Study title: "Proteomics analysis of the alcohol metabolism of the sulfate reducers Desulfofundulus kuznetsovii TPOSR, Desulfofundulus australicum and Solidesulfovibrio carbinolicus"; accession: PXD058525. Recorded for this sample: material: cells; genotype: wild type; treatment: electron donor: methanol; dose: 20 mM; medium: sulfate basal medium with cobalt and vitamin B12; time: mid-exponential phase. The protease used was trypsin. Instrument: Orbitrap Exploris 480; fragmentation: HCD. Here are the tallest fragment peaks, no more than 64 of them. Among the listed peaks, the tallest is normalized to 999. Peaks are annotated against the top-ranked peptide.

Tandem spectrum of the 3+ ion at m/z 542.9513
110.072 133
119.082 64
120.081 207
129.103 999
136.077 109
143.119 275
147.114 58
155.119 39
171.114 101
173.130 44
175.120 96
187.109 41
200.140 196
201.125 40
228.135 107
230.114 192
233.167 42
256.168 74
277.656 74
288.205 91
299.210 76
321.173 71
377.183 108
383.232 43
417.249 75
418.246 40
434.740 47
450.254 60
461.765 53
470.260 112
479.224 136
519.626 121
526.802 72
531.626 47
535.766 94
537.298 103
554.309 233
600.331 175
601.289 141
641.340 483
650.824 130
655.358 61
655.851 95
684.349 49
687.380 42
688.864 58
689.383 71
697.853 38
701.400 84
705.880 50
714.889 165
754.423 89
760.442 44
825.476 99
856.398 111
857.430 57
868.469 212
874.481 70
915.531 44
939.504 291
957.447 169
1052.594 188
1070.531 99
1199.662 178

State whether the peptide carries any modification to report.
Negative.

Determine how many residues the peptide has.
Residues: 16.

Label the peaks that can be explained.
ion	m/z
y1 +R	175.12
y4 +ATA	418.25
y6 +HE	684.35
y8 +GD	856.40
y9 +T	957.45
y9++	479.22
y10 +L	1070.53
y10++	535.77
y11++ +M	601.29
y12++ +V	650.82
b2 +GL	171.11
b3 +G	228.14
a2	143.12
a3	200.14
int. GVV	256.17
H immonium	110.07

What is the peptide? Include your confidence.
GLGVVMLTGDHEATAR
Estimated confidence: 0.99
Alternative assignments: none
Likely co-fragmented peptide: AKTQFLANISHELR (3+, m/z 543.31): y2 288.21, y3 417.25, y4 554.31, y5 641.34, y6 754.42, b7 760.44, y7 868.47, b8 874.48, y8 939.50, y9 1052.59, y10 1199.66